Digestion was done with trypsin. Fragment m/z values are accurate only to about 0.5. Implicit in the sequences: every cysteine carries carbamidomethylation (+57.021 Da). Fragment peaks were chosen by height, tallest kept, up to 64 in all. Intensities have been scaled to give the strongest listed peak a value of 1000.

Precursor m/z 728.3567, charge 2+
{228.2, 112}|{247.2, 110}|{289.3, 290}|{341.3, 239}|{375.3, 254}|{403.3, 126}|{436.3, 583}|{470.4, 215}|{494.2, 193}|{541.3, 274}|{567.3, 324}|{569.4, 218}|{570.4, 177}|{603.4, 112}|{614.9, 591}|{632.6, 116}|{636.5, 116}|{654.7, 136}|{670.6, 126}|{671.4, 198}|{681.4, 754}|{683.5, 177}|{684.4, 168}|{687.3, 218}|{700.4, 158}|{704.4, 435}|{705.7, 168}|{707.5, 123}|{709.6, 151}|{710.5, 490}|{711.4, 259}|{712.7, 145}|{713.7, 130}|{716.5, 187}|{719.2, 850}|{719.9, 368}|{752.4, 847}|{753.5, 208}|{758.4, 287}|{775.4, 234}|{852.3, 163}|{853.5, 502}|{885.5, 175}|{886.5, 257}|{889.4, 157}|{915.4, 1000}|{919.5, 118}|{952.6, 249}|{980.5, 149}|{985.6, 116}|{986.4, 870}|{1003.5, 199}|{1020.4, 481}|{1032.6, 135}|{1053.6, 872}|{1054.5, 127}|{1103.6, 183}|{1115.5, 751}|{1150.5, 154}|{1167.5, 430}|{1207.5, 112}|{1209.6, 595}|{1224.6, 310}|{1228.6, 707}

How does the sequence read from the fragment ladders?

The precursor has m/z 728.3567 and charge 2+, which gives a neutral mass of 1454.699 Da.

y-ion series, C-terminus onward, starting at 19.018 (water plus a proton):
y? 289.3: +270.3 = possibly N + R (order not shown)
y? 436.3: +147.0 = F
y? 567.3: +131.0 = M
y? 681.4: +114.1 = N
y? 752.4: +71.0 = A
y? 915.4: +163.0 = Y
y? 986.4: +71.0 = A
y? 1115.5: +129.1 = E
y? 1228.6: +113.1 = L/I
The gap from the last y ion to the whole peptide (MH+) is 227.1, which corresponds to possibly A + R, or K/Q + V, or L/I + N (order not shown)

Reading from the N-terminal end, the b series starts at a proton (1.007):
b2 228.2: +227.2 = possibly A + R, or K/Q + V, or L/I + N (order not shown)
b4 470.4: +242.2 = possibly E + L/I, or K/Q + N (order not shown)
b5 541.3: +70.9 = A
b6 704.4: +163.1 = Y
b7 775.4: +71.0 = A
b8 889.4: +114.0 = N
b9 1020.4: +131.0 = M
b10 1167.5: +147.1 = F
b11 1224.6: +57.1 = G
From the final b ion to the full peptide (MH+, water subtracted): 213.1 = possibly G + R, or N + V (order not shown)

The steps fix <gap 227.2>LEAYANMFG<gap 213.1>, where a mass stands for residues that they leave open. Leu and Ile weigh the same, so both are written L.

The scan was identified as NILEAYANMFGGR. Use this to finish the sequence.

- NI: calculated 227.127, observed 227.2
- GR: calculated 213.123, observed 213.1
Calculated mass 1454.698 Da; observed 1454.699 Da.

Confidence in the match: almost certain, 99%
Identified fragments: 228.2 [b2]; 289.3 [y3]; 341.3 [b3 or y6++]; 436.3 [y4]; 470.4 [b4]; 541.3 [b5]; 567.3 [y5]; 614.9 [y11++]; 671.4 [y12++]; 681.4 [y6]; 687.3 [b6-NH3]; 704.4 [b6]; 719.2 [precursor-H2O++]; 752.4 [y7]; 753.5 [y7 isotope]; 758.4 [b7-NH3]; 775.4 [b7]; 889.4 [b8]; 915.4 [y8]; 986.4 [y9]; 1003.5 [b9-NH3]; 1020.4 [b9]; 1115.5 [y10]; 1150.5 [b10-NH3]; 1167.5 [b10]; 1207.5 [b11-NH3]; 1224.6 [b11]; 1228.6 [y11]